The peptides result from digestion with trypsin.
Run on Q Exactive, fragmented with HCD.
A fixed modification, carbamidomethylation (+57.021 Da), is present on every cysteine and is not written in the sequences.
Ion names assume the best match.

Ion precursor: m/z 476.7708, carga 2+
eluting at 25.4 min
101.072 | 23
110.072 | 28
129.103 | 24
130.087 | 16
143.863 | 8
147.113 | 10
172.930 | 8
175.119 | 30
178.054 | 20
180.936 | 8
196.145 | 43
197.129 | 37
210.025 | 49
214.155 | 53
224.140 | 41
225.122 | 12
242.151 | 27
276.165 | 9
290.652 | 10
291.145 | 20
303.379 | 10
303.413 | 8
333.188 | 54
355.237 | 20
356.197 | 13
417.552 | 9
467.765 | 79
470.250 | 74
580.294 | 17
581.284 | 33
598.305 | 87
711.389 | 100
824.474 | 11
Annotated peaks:
175.119	y1 +R
276.165	y2 +T
333.188	y3 +G
470.250	y4 +H
598.305	y5 +Q
711.389	y6 +I
356.197	y6++
824.474	y7 +L
242.151	b2 +QL
355.237	b3 +I
580.294	y5-H2O
581.284	y5-NH3
290.652	y5-H2O++
291.145	y5-NH3++
224.140	b2-H2O
225.122	b2-NH3
101.072	a1
214.155	a2
467.765	precursor-H2O++
110.072	imm H
ID: QLIQHGTR, 99%
Modified residues: none | Theoretical neutral mass: 951.5250 Da | Error: +2.1 ppm | Intensity explained: 75% | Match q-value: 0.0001 | Observed mass: 951.527 Da